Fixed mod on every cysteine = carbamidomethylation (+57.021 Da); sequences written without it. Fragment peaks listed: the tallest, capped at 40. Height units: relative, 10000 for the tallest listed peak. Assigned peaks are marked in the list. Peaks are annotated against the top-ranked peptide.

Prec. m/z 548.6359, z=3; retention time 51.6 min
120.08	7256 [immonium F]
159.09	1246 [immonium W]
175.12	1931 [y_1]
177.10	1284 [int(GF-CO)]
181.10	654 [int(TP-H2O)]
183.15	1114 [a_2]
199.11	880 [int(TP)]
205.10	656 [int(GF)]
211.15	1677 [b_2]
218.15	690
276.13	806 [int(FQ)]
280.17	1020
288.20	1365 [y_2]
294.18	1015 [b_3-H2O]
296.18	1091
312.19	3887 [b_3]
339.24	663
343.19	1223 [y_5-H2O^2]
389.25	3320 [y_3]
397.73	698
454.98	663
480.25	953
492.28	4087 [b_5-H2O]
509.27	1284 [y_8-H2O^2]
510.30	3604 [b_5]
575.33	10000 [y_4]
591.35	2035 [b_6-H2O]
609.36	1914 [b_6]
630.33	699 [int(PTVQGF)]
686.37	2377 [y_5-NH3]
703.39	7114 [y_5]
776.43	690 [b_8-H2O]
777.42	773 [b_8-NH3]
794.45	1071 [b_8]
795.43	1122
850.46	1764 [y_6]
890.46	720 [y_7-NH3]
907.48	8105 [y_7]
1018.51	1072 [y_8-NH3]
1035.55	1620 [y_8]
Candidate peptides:
  PLTPTVQGFQWTLR (confidence 99%)
PTMs: none | Formula: C77H118N20O20 | Calculated mass: 1642.8831 Da | Intensity explained: 92% | Bonds covered: 11 of 13 | Source protein: NBPF family member NBPF3 (NBPF3, Q9H094) | Location: 2-15 | Taxon: Homo sapiens | Precursor neutral mass: 1642.886 Da | Order taken from the database: P1-L2, P4-T5

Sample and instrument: The origin of the sample is Homo sapiens. Enzyme used for proteolysis: trypsin. Acquired with HCD fragmentation.